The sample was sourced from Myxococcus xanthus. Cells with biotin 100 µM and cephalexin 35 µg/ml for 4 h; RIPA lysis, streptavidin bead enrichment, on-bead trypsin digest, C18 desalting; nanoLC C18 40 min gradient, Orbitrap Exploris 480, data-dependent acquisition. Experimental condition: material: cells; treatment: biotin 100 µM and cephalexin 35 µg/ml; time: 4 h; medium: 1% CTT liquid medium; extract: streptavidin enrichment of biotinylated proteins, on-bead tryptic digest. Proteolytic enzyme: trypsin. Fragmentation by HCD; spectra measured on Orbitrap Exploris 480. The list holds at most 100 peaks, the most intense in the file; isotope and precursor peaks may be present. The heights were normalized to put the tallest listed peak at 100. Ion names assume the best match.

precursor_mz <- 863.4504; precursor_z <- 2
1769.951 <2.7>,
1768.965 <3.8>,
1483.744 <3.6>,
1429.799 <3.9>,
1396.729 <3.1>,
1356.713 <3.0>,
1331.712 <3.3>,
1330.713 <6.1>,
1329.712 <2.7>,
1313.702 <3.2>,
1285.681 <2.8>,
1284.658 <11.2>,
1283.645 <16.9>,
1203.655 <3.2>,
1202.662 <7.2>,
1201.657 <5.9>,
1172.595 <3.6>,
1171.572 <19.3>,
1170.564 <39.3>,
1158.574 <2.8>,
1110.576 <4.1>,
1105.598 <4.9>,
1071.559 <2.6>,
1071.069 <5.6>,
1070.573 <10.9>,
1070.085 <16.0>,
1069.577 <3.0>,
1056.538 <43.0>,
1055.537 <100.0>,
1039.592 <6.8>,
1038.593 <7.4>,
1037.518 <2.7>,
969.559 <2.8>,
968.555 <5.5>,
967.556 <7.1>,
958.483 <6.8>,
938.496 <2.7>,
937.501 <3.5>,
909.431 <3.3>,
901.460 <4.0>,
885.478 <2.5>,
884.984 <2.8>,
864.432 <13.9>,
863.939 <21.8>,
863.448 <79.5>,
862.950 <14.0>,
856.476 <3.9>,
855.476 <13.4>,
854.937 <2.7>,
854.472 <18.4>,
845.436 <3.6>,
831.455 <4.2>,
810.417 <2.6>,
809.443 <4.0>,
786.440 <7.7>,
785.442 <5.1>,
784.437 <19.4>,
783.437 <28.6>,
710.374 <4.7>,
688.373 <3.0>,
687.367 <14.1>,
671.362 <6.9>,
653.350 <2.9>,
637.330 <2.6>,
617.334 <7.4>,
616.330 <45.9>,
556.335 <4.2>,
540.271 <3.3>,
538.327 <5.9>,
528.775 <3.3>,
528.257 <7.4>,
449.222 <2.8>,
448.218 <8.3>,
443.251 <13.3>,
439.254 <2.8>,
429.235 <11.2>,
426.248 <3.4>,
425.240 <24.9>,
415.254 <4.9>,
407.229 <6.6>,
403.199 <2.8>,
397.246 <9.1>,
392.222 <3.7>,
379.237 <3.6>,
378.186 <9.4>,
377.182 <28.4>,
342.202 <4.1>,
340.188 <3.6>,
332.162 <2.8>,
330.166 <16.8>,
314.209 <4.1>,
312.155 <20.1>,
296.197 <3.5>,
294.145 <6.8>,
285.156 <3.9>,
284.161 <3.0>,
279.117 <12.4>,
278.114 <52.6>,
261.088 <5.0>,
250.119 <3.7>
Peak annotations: 616.330 y6, 687.367 y7, 786.440 y8, 901.460 y9, 958.483 y10, 1055.537 y11, 1170.564 y12, 1283.645 y13, 1396.729 y14, 330.166 b3, 443.251 b4, 556.335 b5, 671.362 b6, 1110.576 b11, 1037.518 y11-H2O, 312.155 b3-H2O, 425.240 b4-H2O, 538.327 b5-H2O, 653.350 b6-H2O, 415.254 a4, 854.937 precursor-NH3(2+), 863.448 precursor(2+), 296.197 int. LSL-H2O, 314.209 int. LSL, 342.202 int. LLD, 429.235 int. SLLD, 439.254 int. LLDP, 617.334 y6+i, 688.373 y7+i, 1056.538 y11+i, 1171.572 y12+i, 1284.658 y13+i
Putative peptide: ELSLLDPGDVAPGSEVK
Chance of being right: 0.99
Chemical formula: C75H124N18O28
Mass error: +1.7 ppm
Bond coverage: 9 of 16
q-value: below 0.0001
Species: Myxococcus xanthus
Neutral mass: 1724.886 Da